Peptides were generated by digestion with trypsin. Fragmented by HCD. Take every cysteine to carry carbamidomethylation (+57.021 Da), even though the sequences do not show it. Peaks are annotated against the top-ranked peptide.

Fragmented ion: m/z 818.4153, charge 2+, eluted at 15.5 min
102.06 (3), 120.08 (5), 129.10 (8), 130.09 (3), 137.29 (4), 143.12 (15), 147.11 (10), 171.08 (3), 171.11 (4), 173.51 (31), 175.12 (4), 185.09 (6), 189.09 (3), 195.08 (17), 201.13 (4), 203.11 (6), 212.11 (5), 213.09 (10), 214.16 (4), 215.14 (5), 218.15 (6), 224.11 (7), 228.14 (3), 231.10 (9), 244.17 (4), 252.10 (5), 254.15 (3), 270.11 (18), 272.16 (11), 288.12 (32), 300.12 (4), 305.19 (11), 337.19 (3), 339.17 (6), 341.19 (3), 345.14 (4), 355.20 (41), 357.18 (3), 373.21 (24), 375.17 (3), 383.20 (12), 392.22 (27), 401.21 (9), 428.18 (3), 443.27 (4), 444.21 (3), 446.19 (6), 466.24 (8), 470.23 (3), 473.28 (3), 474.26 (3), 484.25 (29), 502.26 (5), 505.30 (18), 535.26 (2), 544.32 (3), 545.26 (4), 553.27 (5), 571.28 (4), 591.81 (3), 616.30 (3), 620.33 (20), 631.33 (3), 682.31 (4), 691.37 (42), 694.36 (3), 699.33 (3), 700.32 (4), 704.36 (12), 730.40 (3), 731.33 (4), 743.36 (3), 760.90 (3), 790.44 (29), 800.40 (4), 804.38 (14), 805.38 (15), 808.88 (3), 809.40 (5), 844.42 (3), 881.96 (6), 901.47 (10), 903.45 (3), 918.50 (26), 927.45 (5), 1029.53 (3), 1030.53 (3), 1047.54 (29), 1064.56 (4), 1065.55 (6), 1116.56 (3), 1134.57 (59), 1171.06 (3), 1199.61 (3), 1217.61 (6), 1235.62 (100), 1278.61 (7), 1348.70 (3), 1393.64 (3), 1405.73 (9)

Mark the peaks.
147.11	y1
218.15	y2
305.19	y3
392.22	y4
505.30	y5
620.33	y6
691.37	y7
790.44	y8
918.50	y9
1047.54	y10
1134.57	y11
1235.62	y12
1348.70	y13
1405.73	y14
231.10	b2
288.12	b3
401.21	b4
502.26	b5
129.10	y1-H2O
130.09	y1-NH3
201.13	y2-NH3
901.47	y9-NH3
1029.53	y10-H2O
1116.56	y11-H2O
1217.61	y12-H2O
694.36	y14-H2O++
213.09	b2-H2O
270.11	b3-H2O
383.20	b4-H2O
484.25	b5-H2O
571.28	b6-H2O
700.32	b7-H2O
927.45	b9-H2O
102.06	a1
203.11	a2
373.21	a4
474.26	a5
143.12	internal-GI-CO
171.08	internal-TS-H2O
171.11	internal-GI
189.09	internal-TS
215.14	internal-IT
228.14	internal-QV
254.15	internal-TGI-H2O
272.16	internal-TGI
339.17	internal-EQV-H2O
345.14	internal-SEQ
357.18	internal-EQV
444.21	internal-SEQV
446.19	internal-TSEQ
1030.53	y10-H2O 13C

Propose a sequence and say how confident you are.
ETGITSEQVADISSAK
Confidence: 0.99